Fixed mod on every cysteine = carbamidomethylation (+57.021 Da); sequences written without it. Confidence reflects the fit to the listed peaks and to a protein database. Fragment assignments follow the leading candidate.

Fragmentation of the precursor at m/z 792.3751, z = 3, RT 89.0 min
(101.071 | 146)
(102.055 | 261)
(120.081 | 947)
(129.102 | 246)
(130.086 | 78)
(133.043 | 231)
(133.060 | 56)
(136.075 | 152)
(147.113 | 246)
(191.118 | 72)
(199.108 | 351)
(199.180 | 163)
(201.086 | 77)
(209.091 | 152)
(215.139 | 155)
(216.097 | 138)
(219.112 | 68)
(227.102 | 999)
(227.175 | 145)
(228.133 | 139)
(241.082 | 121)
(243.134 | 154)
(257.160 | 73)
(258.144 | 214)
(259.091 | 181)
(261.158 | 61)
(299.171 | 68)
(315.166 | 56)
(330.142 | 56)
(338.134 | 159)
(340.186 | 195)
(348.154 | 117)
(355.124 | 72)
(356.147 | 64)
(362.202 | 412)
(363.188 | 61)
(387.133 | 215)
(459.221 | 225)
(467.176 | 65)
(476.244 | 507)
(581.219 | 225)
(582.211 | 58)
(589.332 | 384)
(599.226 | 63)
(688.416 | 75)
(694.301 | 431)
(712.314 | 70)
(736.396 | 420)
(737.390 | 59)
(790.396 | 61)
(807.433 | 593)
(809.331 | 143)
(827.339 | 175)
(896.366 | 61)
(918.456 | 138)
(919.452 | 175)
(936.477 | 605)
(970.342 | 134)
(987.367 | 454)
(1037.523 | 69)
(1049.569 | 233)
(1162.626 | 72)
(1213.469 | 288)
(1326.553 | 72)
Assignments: 147.113: y1; 362.202: y3; 476.244: y4; 589.332: y5; 736.396: y6; 807.433: y7; 936.477: y8; 1049.569: y9; 1162.626: y10; 227.102: b2; 356.147: b3; 599.226: b5; 712.314: b6; 827.339: b7; 987.367: b8; 1213.469: b10; 1326.553: b11; 129.102: y1-18; 130.086: y1-17; 257.160: y2-18; 258.144: y2-17; 459.221: y4-17; 790.396: y7-17; 918.456: y8-18; 919.452: y8-17; 209.091: b2-18; 338.134: b3-18; 467.176: b4-18; 581.219: b5-18; 582.211: b5-17; 694.301: b6-18; 809.331: b7-18; 970.342: b8-17; 102.055: a1; 199.108: a2; 191.118: int AF-28; 199.180: int LI-28; 201.086: int EA; 215.139: int EL-28; 216.097: int SQ; 219.112: int AF; 227.175: int LI; 228.133: int NL; 241.082: int EE-18; 243.134: int EL; 259.091: int EE; 261.158: int FL; 315.166: int LNS; 330.142: int NSQ; 340.186: int PEL; 348.154: int EAF; 387.133: int CPE; 101.071: immonium Q; 120.081: immonium F; 133.043: immonium C(cam)
Putative peptide: EPEENLDCPELIEAFLNSQK [99%]
PTMs: only the fixed ones
Chemical formula: C102H159N25O38S
Monoisotopic mass: 2374.0999 Da
Precursor error: +1.5 ppm
Bonds covered: 15 of 19
Protein: Chromobox protein homolog 3 (CBX3, Q13185)
Position in protein: 62-81
Organism: Homo sapiens
Stretches of unproven order: E1-P2, E4-N5, P9-E10, S18-Q19

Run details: The analysed material came from Homo sapiens. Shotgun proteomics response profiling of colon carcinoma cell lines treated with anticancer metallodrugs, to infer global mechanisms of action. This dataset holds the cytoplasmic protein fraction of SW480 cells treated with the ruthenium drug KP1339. Conditions of this sample: strain: SW480; material: cells; health: colon carcinoma; treatment: KP1339; extract: cytoplasmic fraction; method: Q Exactive shotgun proteomics. Dissociation method: HCD.